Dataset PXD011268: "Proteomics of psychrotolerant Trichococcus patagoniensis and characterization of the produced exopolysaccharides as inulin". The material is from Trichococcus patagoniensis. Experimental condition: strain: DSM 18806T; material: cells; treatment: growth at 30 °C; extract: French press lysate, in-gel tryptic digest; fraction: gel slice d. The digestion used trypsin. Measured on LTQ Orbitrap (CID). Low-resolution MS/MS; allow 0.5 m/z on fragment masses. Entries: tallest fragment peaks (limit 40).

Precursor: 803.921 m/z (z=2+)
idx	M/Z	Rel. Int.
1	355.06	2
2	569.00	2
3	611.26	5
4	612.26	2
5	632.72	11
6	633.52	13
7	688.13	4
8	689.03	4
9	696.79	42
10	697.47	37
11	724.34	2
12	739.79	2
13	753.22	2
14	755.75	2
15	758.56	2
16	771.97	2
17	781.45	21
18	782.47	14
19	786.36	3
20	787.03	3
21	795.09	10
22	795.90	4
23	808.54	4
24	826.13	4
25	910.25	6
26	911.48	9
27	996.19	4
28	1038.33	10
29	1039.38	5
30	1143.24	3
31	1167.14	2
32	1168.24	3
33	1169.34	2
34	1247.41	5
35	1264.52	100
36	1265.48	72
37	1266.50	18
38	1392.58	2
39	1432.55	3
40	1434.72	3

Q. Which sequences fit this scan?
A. {"TLKPEKEGLFC[+57.0215]ER": "99%"}

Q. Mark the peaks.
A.
- 611.26: y(4)
- 724.34: y(5)
- 781.45: y(6)
- 910.25: y(7)
- 1038.33: y(8)
- 1264.52: y(10)
- 632.72: y(10) 2+
- 1392.58: y(11)
- 696.79: y(11) 2+
- 753.22: y(12) 2+
- 569.00: b(5)
- 697.47: b(6)
- 826.13: b(7)
- 1432.55: b(12)
- 1247.41: y(10)-NH3
- 795.09: parent-H2O 2+
- 612.26: y(4) isotope
- 1039.38: y(8) isotope
- 1265.48: y(10) isotope